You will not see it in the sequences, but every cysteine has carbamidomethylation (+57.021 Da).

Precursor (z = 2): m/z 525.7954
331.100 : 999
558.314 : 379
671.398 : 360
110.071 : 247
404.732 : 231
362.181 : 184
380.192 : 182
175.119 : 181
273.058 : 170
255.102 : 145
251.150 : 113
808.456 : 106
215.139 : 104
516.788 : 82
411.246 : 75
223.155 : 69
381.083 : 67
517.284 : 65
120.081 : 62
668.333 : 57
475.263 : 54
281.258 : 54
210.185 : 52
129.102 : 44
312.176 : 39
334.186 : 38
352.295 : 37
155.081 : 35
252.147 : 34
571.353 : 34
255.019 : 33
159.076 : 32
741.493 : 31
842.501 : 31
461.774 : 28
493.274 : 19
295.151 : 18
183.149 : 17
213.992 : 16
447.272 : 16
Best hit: EIHLFVHR - 0.99
Modifications: none; Monoisotopic mass: 1049.5770 Da; Mass error: -0.8 ppm; Intensity explained: 57%; From protein: Replication factor C subunit 5 (RFC5, P40937); Position in protein: 283-290; Order not fixed by the main ion series: E1-I2
Peaks accounted for:
  110.071 imm(H)
  120.081 imm(F)
  175.119 y1
  215.139 a2
  223.155 IH-CO internal
  251.150 IH internal
  295.151 y2-NH3
  312.176 y2
  362.181 b3-H2O
  380.192 b3
  404.732 y6++
  411.246 y3
  475.263 b4-H2O
  493.274 b4
  516.788 precursor-H2O++
  517.284 precursor-NH3++
  558.314 y4
  671.398 y5
  808.456 y6

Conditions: The origin of the sample is Homo sapiens. These are HCD spectra.